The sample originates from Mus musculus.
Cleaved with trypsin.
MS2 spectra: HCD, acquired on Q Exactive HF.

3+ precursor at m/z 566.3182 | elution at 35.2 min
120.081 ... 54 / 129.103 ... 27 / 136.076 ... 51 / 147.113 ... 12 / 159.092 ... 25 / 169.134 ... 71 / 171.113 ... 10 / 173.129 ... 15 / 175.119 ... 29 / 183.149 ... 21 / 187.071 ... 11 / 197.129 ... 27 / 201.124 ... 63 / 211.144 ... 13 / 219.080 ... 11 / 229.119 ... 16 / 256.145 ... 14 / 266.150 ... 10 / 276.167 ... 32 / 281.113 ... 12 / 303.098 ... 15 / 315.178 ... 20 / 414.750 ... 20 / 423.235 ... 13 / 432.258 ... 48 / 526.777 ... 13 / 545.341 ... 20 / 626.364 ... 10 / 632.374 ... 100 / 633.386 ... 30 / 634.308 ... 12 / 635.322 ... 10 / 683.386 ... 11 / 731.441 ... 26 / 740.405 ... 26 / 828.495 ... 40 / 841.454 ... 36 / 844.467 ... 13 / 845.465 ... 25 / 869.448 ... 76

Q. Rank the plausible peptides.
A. SARPLTGGEPVSLGSLR (prob. 99%)

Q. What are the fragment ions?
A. y1 at 175.12 | b3 at 315.18 | y8^2 at 414.75 | y4 at 432.26 | y5 at 545.34 | b6 at 626.36 | y6 at 632.37 | b7 at 683.39 | y7 at 731.44 | b8 at 740.41 | y8 at 828.50 | a9 at 841.45 | b9 at 869.45

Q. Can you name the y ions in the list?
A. y1, y4, y5, y6, y7 and y8.